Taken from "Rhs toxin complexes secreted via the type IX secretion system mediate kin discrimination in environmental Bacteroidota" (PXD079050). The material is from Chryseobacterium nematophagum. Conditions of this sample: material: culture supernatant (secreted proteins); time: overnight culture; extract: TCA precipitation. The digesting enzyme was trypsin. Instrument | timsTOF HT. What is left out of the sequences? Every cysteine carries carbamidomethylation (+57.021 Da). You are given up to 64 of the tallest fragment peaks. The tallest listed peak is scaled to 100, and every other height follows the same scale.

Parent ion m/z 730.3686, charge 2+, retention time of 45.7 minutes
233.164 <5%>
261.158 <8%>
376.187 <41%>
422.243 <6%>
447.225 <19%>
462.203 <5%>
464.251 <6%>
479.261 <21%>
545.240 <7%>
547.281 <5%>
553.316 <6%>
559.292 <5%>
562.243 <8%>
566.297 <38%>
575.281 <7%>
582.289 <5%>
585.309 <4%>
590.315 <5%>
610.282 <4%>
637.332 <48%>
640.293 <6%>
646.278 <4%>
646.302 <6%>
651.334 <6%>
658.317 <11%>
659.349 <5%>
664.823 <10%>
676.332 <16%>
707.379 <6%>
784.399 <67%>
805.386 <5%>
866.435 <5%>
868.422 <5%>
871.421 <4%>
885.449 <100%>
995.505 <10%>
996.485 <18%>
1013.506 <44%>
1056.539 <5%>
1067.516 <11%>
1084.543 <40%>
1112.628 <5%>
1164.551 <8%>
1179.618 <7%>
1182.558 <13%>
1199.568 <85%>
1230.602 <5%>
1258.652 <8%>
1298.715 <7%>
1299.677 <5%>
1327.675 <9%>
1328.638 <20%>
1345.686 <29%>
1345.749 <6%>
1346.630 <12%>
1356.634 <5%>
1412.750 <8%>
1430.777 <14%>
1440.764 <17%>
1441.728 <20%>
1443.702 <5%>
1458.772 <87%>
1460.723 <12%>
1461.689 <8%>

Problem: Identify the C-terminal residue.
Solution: Lysine, K.

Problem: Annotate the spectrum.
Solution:
233.164 → a2
261.158 → b2
376.187 → b3
422.243 → y3
447.225 → b4
462.203 → int FDAQ
479.261 → y4
566.297 → y5
575.281 → b5
637.332 → y6
658.317 → b6-H2O
664.823 → y12-H2O 2+
676.332 → b6
784.399 → y7
805.386 → b7-H2O
868.422 → y8-NH3
885.449 → y8
995.505 → y9-H2O
996.485 → y9-NH3
1013.506 → y9
1067.516 → y10-NH3
1084.543 → y10
1182.558 → y11-NH3
1199.568 → y11
1328.638 → y12-H2O
1346.630 → y12

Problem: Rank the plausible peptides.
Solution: LFDAQTFASGFQK
Match confidence: confident

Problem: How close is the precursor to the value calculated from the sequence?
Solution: Against the calculated m/z of 730.3644, the error is +5.7 ppm.